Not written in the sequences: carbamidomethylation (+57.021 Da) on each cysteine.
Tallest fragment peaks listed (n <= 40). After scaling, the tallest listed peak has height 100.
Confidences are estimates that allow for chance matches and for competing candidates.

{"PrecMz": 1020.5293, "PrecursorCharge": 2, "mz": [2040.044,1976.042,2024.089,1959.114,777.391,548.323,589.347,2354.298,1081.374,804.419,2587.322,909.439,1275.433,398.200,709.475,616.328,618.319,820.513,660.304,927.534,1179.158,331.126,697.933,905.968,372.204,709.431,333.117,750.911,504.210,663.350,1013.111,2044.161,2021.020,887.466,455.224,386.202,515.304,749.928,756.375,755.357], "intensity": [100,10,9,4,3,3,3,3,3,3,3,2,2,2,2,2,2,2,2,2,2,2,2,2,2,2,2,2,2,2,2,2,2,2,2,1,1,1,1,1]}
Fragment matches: 548.323 [y4], 663.350 [y5], 777.391 [y6], 909.439 [b9], 455.224 [b9++], 755.357 [b8-NH3], 2040.044 [precursor]
Candidates, best first:
1. GASNLSELHQLLNDIM[Oxidation]IR: 60%
2. something else: 40%

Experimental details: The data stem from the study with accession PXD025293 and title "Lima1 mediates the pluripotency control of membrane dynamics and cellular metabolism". The specimen is from Mus musculus. Conditions of this sample: treatment: proximity-dependent biotinylation of Lima1 interactors; extract: anti-biotin antibody enrichment of biotinylated peptides. enzyme=trypsin. The peptides were measured on timsTOF Pro. Where isotope peaks gave a fragment's charge, it was converted to its singly charged m/z.